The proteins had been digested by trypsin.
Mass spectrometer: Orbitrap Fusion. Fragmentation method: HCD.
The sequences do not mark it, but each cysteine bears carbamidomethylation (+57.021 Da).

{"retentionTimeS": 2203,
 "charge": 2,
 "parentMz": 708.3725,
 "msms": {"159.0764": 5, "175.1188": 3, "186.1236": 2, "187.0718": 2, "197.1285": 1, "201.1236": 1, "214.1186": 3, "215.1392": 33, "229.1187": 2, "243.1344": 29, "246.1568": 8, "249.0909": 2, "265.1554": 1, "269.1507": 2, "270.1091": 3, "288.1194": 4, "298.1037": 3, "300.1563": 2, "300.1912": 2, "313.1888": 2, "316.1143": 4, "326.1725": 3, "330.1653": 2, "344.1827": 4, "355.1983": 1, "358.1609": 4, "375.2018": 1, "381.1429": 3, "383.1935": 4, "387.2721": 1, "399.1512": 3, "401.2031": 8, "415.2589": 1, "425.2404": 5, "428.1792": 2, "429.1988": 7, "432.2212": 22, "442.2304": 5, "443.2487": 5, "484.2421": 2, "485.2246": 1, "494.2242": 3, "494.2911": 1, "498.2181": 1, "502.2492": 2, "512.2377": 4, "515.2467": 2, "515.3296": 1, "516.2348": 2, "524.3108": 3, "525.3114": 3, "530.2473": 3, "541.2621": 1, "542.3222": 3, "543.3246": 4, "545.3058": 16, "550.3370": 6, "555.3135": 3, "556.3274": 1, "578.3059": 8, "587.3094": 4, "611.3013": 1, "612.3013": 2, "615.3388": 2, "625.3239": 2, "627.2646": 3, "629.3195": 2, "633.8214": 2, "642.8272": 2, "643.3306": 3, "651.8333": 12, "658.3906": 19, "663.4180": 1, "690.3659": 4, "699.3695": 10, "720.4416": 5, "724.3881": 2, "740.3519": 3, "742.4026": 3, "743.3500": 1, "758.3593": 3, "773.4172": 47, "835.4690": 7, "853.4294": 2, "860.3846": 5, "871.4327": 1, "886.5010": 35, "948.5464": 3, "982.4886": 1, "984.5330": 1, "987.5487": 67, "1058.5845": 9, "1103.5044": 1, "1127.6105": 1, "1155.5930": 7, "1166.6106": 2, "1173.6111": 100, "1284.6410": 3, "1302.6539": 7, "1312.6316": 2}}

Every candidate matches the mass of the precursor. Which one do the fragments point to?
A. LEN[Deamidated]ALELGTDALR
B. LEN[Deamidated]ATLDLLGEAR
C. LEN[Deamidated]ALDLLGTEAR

It's B: LEN[Deamidated]ATLDLLGEAR.

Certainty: 99%
Fragment matches:
* 175.1188 = y1+
* 246.1568 = y2+
* 375.2018 = y3+
* 432.2212 = y4+
* 545.3058 = y5+
* 658.3906 = y6+
* 773.4172 = y7+
* 886.5010 = y8+
* 987.5487 = y9+
* 1058.5845 = y10+
* 1173.6111 = y11+
* 587.3094 = y11++
* 1302.6539 = y12+
* 651.8333 = y12++
* 243.1344 = b2+
* 358.1609 = b3+
* 429.1988 = b4+
* 530.2473 = b5+
* 643.3306 = b6+
* 758.3593 = b7+
* 984.5330 = b9+
* 1155.5930 = y11-H2O+
* 578.3059 = y11-H2O++
* 1284.6410 = y12-H2O+
* 642.8272 = y12-H2O++
* 512.2377 = b5-H2O+
* 625.3239 = b6-H2O+
* 740.3519 = b7-H2O+
* 853.4294 = b8-H2O+
* 215.1392 = a2+
* 330.1653 = a3+
* 401.2031 = a4+
* 502.2492 = a5+
* 615.3388 = a6+
* 699.3695 = precursor-H2O++
* 159.0764 = internal N[Deamidated]A-CO
* 187.0718 = internal N[Deamidated]A
* 201.1236 = internal LD-CO
* 229.1187 = internal LD
* 270.1091 = internal N[Deamidated]AT-H2O
* 288.1194 = internal N[Deamidated]AT
* 298.1037 = internal EN[Deamidated]A-H2O
* 300.1563 = internal LGE
* 316.1143 = internal EN[Deamidated]A
* 443.2487 = internal TLDL